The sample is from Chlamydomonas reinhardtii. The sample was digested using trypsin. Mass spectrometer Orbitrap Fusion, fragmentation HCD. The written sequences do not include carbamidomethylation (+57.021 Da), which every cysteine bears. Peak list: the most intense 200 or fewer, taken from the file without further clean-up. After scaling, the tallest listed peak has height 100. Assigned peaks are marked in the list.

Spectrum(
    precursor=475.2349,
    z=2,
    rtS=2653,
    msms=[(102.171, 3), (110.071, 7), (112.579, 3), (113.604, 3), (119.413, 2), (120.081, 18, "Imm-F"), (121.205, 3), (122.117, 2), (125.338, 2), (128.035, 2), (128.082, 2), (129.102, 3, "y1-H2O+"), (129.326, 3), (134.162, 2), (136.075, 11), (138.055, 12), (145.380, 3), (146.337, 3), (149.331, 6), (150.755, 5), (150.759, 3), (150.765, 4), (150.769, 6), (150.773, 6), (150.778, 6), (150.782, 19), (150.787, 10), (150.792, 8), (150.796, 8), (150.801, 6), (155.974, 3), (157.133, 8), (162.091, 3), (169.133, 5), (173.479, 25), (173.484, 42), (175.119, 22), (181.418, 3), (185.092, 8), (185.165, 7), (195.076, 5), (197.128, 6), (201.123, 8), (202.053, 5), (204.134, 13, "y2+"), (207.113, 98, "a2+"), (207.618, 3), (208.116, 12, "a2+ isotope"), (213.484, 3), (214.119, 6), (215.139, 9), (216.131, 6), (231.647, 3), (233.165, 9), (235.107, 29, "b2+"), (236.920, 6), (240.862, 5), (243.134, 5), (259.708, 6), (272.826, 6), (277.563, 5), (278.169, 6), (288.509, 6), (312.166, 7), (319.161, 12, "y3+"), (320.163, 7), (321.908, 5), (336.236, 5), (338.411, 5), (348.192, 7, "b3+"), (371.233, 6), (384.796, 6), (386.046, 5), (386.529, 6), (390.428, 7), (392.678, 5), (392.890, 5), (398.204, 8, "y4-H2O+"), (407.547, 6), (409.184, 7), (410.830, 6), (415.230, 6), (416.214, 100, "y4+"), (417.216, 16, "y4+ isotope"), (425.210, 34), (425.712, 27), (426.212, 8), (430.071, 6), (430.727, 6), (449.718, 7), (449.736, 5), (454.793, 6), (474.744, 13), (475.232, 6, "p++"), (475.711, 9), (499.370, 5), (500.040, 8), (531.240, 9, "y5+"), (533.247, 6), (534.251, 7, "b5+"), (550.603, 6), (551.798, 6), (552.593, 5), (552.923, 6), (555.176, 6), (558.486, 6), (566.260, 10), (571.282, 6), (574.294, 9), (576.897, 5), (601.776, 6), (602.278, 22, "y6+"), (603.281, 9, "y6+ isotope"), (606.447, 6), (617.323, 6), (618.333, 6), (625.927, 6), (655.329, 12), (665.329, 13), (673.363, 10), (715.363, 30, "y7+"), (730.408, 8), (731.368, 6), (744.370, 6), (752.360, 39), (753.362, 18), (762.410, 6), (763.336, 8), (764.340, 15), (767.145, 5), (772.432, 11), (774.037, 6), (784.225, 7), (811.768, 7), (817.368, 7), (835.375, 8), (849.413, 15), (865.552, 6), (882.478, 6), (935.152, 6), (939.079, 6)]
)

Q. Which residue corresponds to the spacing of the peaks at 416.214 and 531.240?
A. They sit 115.026 apart, and that matches aspartate (D) (residue mass 115.027).

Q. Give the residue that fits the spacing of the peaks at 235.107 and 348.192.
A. For a gap of 113.085, the match is leucine or isoleucine (L/I), with residue mass 113.084.

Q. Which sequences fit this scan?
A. SFIADPN(deam)GK
Posterior probability: 99%
Not ruled out: none close

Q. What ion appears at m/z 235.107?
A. The annotation at m/z 235.107 is b2+, which stands for the first 2 residues (SF), charge 1+.

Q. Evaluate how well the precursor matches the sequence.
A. With a calculated m/z of 475.2349, the error comes to 0.0 ppm.

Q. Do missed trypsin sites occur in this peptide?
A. Count: 0.

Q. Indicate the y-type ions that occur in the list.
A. y2, y3, y4, y5, y6 and y7.